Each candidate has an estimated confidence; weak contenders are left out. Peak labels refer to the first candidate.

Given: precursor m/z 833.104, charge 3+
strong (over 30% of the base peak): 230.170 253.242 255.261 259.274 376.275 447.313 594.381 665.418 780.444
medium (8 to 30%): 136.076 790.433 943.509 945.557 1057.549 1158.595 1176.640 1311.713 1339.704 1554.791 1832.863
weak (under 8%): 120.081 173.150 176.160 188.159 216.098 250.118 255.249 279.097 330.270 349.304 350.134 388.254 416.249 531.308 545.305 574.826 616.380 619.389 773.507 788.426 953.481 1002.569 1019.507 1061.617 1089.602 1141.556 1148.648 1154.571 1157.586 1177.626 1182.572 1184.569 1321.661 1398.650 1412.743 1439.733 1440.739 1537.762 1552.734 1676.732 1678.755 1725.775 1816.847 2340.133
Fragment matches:
120.08: imm F
136.08: imm Y
216.10: internal-TN
230.17: whole tag
279.10: internal-YD
350.13: internal-YDA
376.28: y1
388.25: a1
416.25: b1
447.31: y2
545.31: b6++
594.38: y3
665.42: y4
773.51: b2
780.44: y5
943.51: y6
945.56: b4
1002.57: b5
1057.55: y7
1061.62: a6
1089.60: b6
1148.65: a7
1158.60: y8
1176.64: b7
1311.71: a8
1321.66: y9
1339.70: b8
1440.74: b9
1537.76: b10-NH3
1552.73: y12
1554.79: b10
Likeliest peptide: [+229.1629]-WK[+229.1629]GDGSSYTNYDAFAK[+229.1629]
Estimated confidence: very strong
Formula: C106[13C]12H172N23[15N]3O33; Monoisotopic mass: 2496.2894 Da; Bond coverage: 14 of 15; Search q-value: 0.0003; Protein: Uncharacterized protein (MGAL_10B091240, A0A8B6BMA1); Precursor neutral mass: 2496.290 Da

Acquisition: Taxonomy: Mytilus galloprovincialis. Recorded for this sample: run type: fraction series; material: gills; mixed conditions: control, solvent control (acetone) and TDCPP 10 µg/L at 7 and 28 days; extract: high pH reversed-phase peptide fraction; fraction: fraction 6. Peptides were generated by digestion with trypsin. The spectra were recorded on LTQ Orbitrap Elite.